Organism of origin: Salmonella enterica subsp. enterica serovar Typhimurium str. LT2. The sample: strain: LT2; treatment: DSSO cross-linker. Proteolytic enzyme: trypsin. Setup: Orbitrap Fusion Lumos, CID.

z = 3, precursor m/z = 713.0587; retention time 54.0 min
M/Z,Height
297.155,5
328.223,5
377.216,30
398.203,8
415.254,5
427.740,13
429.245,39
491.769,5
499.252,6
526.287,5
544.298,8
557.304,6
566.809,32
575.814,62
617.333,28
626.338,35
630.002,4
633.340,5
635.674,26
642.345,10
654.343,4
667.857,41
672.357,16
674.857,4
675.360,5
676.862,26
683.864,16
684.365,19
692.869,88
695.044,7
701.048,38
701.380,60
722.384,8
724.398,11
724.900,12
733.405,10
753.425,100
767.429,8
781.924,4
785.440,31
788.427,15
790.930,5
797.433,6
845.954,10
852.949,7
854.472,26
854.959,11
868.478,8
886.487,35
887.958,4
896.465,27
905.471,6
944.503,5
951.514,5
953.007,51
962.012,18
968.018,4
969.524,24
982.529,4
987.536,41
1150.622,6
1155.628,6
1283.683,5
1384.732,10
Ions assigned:
  753.43 y7
  575.81 y11(2+)
  953.01 y18-H2O(2+)
  987.54 b9
  667.86 y13-H2O(2+)
  429.25 y4
  886.49 b8
  626.34 y12(2+)
  566.81 y11-H2O(2+)
  785.44 b7
  377.22 y7(2+)
  617.33 y12-H2O(2+)
  896.47 y17-H2O(2+)
  854.47 y8
  676.86 y13(2+)
  969.52 b9-H2O
  962.01 y18(2+)
  672.36 b6
  788.43 y15-H2O(2+)
  427.74 y8(2+)
  724.90 y14-H2O(2+) M+1
  724.40 y14-H2O(2+)
  733.41 y14(2+)
  1384.73 b13
  544.30 b5
  398.20 internal-TPAQ
  767.43 b7-H2O
  868.48 b8-H2O
  852.95 y16-H2O(2+)
  797.43 y15(2+)
  905.47 y17(2+)
  557.30 y5
  1155.63 b11
  1150.62 y11
  328.22 b3
  1283.68 b12
  526.29 b5-H2O
  297.16 internal-PAQ
  415.25 b4
  491.77 y9(2+)
  982.53 y9
  654.34 b6-H2O
Suggested sequence: TILSEQLTTPAQTPVQPQGK
Certainty: 99%
PTMs: none
Matched intensity: 71%
Neutral mass: 2136.154 Da